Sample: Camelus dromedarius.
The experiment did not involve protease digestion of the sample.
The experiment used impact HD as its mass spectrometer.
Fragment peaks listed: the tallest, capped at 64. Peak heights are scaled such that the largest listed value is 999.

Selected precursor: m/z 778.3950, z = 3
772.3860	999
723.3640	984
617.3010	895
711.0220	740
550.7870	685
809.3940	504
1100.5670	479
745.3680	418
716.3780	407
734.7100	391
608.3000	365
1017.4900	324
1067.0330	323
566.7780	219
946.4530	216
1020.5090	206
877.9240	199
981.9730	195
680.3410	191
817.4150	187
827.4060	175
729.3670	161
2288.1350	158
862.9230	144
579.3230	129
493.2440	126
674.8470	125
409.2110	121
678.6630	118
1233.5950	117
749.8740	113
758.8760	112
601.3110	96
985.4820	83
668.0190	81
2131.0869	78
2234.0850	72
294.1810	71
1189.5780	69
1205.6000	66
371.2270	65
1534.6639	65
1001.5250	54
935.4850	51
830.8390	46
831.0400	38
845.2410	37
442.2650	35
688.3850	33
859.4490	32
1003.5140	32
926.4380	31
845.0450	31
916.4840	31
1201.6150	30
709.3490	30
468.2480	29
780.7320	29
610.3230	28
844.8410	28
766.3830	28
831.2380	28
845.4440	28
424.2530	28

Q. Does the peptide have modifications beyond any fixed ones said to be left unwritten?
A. Negative.

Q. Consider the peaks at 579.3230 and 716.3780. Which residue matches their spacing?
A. The distance between the peaks is 137.0550, which fits the residue mass of histidine (H), 137.0589.

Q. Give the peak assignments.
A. y(2) (294.1810), b(4) (371.2270), b(5)-H2O (424.2530), b(5) (442.2650), b(10)^2+ (493.2440), y(10)^2+ (550.7870), b(11)^2+ (566.7780), b(6) (579.3230), y(11)^2+ (601.3110), b(12)-H2O^2+ (608.3000), b(12)^2+ (617.3010), y(12)^2+ (674.8470), y(19)^3+ (678.6630), a(7) (688.3850), b(14)^2+ (709.3490), b(7) (716.3780), y(21)^3+ (745.3680), b(15)-H2O^2+ (749.8740), b(15)^2+ (758.8760), precursor-H2O^3+ (772.3860), y(15)^2+ (809.3940), y(7) (817.4150), b(16)^2+ (827.4060), b(17)^2+ (862.9230), y(16)^2+ (877.9240), y(8) (916.4840), y(17)^2+ (946.4530), y(18)^2+ (981.9730), b(10) (985.4820), y(9) (1003.5140), y(19)^2+ (1017.4900), y(20)^2+ (1067.0330), y(10) (1100.5670), y(11) (1201.6150), a(12) (1205.6000), b(12) (1233.5950), y(21) (2234.0850)

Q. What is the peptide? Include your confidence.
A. VTVAAHHPGDFTPSVHASLDKF [99%]